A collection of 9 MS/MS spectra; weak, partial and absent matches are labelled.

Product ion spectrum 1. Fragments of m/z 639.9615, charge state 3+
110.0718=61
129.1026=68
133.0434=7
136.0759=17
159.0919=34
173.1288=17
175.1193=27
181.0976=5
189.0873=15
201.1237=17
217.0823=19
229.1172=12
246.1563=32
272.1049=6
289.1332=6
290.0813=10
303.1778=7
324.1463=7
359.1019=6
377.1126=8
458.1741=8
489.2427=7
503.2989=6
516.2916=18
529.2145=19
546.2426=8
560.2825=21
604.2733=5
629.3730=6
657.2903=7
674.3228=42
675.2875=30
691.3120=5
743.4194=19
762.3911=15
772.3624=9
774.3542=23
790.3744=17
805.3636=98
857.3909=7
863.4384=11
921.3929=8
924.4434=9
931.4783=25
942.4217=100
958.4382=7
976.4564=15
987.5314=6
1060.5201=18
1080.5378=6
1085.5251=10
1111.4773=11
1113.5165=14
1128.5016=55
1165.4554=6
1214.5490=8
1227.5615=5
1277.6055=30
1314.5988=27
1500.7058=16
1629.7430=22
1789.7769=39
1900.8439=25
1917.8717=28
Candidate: KC(cam)ESVSVWHMNANEAR (confidence 0.99)
Intensity explained: 64%
Organism: Trypanosoma brucei
Peak labels: 110.0718 H immonium, 133.0434 C(cam) immonium, 159.0919 W immonium, 175.1193 y1+, 189.0873 int(ES-CO), 217.0823 int(ES), 246.1563 y2+, 272.1049 b2-NH3+, 289.1332 b2+, 290.0813 int(C(cam)E), 324.1463 int(WH), 359.1019 int(C(cam)ES-H2O), 377.1126 int(C(cam)ES), 489.2427 y4+, 560.2825 y5+, 604.2733 b5+, 657.2903 y6-NH3+, 674.3228 y6+, 691.3120 b6+, 772.3624 b7-H2O+, 790.3744 b7+, 805.3636 y7+, 942.4217 y8+, 958.4382 b8-H2O+, 976.4564 b8+, 1085.5251 a9+, 1111.4773 y9-NH3+, 1113.5165 b9+, 1128.5016 y9+, 1227.5615 y10+, 1314.5988 y11+, 1500.7058 y13+, 1629.7430 y14+, 1789.7769 y15+, 1917.8717 precursor+

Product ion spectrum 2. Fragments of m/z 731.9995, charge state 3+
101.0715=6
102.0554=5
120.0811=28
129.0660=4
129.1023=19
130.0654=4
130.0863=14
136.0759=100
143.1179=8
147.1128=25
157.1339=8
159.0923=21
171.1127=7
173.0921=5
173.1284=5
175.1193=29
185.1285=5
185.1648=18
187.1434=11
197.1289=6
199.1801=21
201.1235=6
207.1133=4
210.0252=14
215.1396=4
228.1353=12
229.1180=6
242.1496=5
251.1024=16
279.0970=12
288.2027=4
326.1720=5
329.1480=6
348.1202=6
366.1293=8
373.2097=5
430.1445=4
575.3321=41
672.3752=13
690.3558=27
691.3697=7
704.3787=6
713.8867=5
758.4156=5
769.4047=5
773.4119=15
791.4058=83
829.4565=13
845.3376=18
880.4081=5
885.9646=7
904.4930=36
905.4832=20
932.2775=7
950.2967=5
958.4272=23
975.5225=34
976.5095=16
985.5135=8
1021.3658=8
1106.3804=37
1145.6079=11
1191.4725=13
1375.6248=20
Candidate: YDGHDDC(cam)SVGLALTDTWIR (confidence 0.99)
Intensity explained: 53%
Organism: Trypanosoma brucei
Peak labels: 136.0759 Y immonium, 143.1179 int(GL-CO), 157.1339 int(LA-CO), 159.0923 W immonium, 171.1127 int(GL), 175.1193 y1+, 185.1285 int(LA), 187.1434 int(LT-CO), 197.1289 int(LT-H2O), 215.1396 int(LT), 242.1496 int(GLA), 251.1024 a2+, 279.0970 b2+, 288.2027 y2+, 575.3321 y4+, 690.3558 y5+, 791.4058 y6+, 904.4930 y7+, 932.2775 b8-H2O+, 950.2967 b8+, 975.5225 y8+, 1106.3804 b10+

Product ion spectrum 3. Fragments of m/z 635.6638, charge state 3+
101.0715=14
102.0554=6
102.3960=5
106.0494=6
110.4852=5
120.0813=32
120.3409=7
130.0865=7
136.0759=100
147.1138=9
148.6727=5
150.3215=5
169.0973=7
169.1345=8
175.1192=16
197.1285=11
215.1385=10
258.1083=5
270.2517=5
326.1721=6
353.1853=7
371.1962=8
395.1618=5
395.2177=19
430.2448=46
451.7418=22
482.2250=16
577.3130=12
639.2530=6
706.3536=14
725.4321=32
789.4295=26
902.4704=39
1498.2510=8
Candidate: ELQELVQYPVEFPWK (confidence 0.90)
Intensity explained: 70%
Organism: Trypanosoma brucei
Peak labels: 101.0715 Q immonium, 102.0554 a1+, 120.0813 F immonium, 130.0865 y1-NH3+, 136.0759 Y immonium, 147.1138 y1+, 169.1345 int(PV-CO), 197.1285 int(PV), 215.1385 a2+, 258.1083 int(QE), 326.1721 int(PVE), 353.1853 b3-H2O+, 371.1962 b3+, 430.2448 y3+, 451.7418 y7++, 482.2250 b4-H2O+, 577.3130 y4+, 706.3536 y5+, 902.4704 y7+

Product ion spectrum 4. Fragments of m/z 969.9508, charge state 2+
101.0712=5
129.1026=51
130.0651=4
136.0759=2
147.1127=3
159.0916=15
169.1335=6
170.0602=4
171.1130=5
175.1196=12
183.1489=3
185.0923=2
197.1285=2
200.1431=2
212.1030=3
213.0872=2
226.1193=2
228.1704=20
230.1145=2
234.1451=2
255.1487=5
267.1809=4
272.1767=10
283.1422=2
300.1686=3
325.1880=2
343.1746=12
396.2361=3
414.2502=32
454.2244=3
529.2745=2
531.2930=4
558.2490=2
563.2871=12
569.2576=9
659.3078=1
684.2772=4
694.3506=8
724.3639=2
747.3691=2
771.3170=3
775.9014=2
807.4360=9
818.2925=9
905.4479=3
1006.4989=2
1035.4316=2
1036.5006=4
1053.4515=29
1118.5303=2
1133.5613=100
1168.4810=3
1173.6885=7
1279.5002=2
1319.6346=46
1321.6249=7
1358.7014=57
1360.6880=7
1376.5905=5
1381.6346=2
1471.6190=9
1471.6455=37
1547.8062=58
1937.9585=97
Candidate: KGDADAPSAGPFFDPSTMK (confidence 0.60); alternatively none of these (confidence 0.40)
Peak labels: 129.1026 y1-H2O+, 147.1127 y1+, 283.1422 b3-H2O+, 558.2490 b6+, 563.2871 y5+, 1376.5905 b14+, 1381.6346 y13+

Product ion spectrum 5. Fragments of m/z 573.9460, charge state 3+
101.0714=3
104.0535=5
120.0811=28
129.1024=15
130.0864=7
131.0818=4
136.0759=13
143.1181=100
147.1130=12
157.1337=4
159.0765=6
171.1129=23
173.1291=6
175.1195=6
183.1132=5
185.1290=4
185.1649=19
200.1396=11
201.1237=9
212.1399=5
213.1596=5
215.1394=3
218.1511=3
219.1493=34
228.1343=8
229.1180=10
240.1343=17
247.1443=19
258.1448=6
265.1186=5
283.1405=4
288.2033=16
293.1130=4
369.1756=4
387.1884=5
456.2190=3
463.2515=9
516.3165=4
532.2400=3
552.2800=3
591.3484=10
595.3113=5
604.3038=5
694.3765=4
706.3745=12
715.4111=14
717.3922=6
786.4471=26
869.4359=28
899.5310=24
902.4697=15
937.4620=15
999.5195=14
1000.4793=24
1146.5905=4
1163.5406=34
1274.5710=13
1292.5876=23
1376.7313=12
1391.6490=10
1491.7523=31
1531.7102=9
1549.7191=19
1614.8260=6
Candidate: GLGTVEYMYDKSTQK (confidence 0.99)
Intensity explained: 55%
Organism: Trypanosoma brucei
Peak labels: 101.0714 Q immonium, 104.0535 M immonium, 129.1024 y1-H2O+, 130.0864 y1-NH3+, 131.0818 int(GT-CO), 136.0759 Y immonium, 143.1181 a2+, 147.1130 y1+, 159.0765 int(GT), 171.1129 b2+, 173.1291 int(TV-CO), 183.1132 int(TV-H2O), 200.1396 a3+, 201.1237 int(TV), 228.1343 b3+, 229.1180 int(VE), 258.1448 y2-NH3+, 265.1186 int(EY-CO), 293.1130 int(EY), 387.1884 int(GTVE), 463.2515 y4+, 591.3484 y5+, 706.3745 y6+, 869.4359 y7+, 1000.4793 y8+, 1163.5406 y9+, 1274.5710 y10-H2O+, 1292.5876 y10+, 1391.6490 y11+, 1531.7102 y13-H2O+, 1549.7191 y13+

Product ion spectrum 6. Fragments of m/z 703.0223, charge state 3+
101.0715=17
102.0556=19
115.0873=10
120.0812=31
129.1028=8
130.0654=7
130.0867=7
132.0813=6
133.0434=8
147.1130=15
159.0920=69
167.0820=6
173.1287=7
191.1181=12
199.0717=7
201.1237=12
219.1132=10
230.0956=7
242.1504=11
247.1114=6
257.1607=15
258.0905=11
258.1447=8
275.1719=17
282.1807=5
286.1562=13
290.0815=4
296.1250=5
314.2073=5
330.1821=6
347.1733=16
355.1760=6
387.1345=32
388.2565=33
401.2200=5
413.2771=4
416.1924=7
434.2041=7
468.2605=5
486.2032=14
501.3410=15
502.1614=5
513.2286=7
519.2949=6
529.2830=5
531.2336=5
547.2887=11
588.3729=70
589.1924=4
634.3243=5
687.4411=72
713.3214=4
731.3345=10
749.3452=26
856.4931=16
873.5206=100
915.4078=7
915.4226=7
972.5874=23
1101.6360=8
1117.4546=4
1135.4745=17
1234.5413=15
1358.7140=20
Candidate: FAQSLSDPC(cam)EVWVSILQK (confidence 0.99)
Intensity explained: 89%
Organism: Trypanosoma brucei
Peak labels: 101.0715 Q immonium, 102.0556 E immonium, 120.0812 F immonium, 129.1028 y1-H2O+, 130.0867 y1-NH3+, 133.0434 C(cam) immonium, 147.1130 y1+, 159.0920 W immonium, 173.1287 int(SL-CO), 191.1181 a2+, 201.1237 int(SL), 219.1132 b2+, 230.0956 int(PC(cam)-CO), 242.1504 int(LQ), 257.1607 y2-H2O+, 258.0905 int(PC(cam)), 258.1447 y2-NH3+, 275.1719 y2+, 286.1562 int(VW), 290.0815 int(C(cam)E), 314.2073 int(SIL), 347.1733 b3+, 387.1345 int(PC(cam)E), 388.2565 y3+, 413.2771 int(VSIL), 416.1924 b4-H2O+, 434.2041 b4+, 486.2032 int(PC(cam)EV), 501.3410 y4+, 502.1614 int(DPC(cam)E), 519.2949 a5+, 529.2830 b5-H2O+, 547.2887 b5+, 588.3729 y5+, 634.3243 b6+, 687.4411 y6+, 731.3345 b7-H2O+, 749.3452 b7+, 856.4931 y7-NH3+, 873.5206 y7+, 972.5874 y8+, 1101.6360 y9+, 1117.4546 b10-H2O+, 1135.4745 b10+, 1234.5413 b11+, 1358.7140 y11+

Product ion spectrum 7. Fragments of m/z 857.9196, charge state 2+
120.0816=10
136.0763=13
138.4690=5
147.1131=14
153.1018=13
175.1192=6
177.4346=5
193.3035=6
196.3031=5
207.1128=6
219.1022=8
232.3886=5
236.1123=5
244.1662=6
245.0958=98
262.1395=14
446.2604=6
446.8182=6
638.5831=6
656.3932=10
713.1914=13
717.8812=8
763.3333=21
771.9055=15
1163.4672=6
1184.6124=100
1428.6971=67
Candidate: ATNPM(ox)PDTTNPIAIDK (confidence 0.90)
Intensity explained: 65%
Organism: Trypanosoma brucei
Peak labels: 147.1131 y1+, 245.0958 int(PM(ox)), 262.1395 y2+, 446.2604 y4+, 656.3932 y6+, 1184.6124 y11+, 1428.6971 y13+

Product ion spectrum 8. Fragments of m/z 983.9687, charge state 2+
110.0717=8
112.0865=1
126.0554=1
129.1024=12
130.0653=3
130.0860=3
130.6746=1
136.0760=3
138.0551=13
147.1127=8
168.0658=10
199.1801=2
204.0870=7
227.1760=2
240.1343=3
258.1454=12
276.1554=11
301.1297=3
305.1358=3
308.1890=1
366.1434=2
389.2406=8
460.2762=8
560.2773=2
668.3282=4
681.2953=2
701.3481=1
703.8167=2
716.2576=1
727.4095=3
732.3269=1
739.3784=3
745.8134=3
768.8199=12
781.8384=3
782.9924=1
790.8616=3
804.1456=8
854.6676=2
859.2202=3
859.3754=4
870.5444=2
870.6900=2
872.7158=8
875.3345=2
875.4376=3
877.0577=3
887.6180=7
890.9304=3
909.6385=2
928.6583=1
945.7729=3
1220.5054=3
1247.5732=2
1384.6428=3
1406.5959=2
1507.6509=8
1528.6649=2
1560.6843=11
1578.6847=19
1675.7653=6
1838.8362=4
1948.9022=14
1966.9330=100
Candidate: KYFSGHENEQWTAIEK (confidence 0.99)
Intensity explained: 59%
Organism: Trypanosoma brucei
Peak labels: 110.0717 H immonium, 129.1024 y1-H2O+, 130.0860 y1-NH3+, 136.0760 Y immonium, 147.1127 y1+, 258.1454 y2-H2O+, 276.1554 y2+, 389.2406 y3+, 460.2762 y4+, 703.8167 b11++, 745.8134 b12-NH3++, 1247.5732 y10+, 1384.6428 y11+, 1406.5959 b11+, 1507.6509 b12+, 1560.6843 b13-H2O+, 1578.6847 b13+, 1675.7653 y14+, 1838.8362 y15+, 1966.9330 precursor+

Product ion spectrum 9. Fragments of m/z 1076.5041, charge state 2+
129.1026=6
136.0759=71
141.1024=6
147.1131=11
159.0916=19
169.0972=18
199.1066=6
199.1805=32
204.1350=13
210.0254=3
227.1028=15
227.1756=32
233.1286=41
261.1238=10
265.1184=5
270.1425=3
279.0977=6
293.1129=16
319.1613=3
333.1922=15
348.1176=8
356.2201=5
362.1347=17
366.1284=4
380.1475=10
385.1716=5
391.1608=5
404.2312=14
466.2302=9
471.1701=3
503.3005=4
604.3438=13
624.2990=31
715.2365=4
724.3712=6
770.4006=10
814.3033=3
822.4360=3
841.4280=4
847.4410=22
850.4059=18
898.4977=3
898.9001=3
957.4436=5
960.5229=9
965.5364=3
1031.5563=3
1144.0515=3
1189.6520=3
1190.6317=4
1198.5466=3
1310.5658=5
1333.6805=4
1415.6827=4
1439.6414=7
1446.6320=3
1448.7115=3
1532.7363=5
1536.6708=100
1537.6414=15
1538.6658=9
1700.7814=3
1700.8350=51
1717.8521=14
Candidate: LLEPYPEEDDEVVSAFDGK (confidence 0.99)
Intensity explained: 51%
Organism: Trypanosoma brucei
Peak labels: 129.1026 y1-H2O+, 136.0759 Y immonium, 147.1131 y1+, 199.1066 int(EP-CO), 199.1805 a2+, 204.1350 y2+, 227.1028 int(EP), 227.1756 b2+, 233.1286 int(PY-CO), 261.1238 int(PY), 319.1613 y3+, 356.2201 b3+, 391.1608 int(AFDG), 466.2302 y4+, 471.1701 int(PEED), 624.2990 y6+, 822.4360 y8+, 898.9001 y16++, 1310.5658 y12+, 1536.6708 y14+

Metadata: The origin of the sample is Trypanosoma brucei. Peptides were produced with trypsin as the protease. Recorded on Q Exactive. Fragment m/z values are singly charged equivalents where a charge could be assigned, and as recorded otherwise.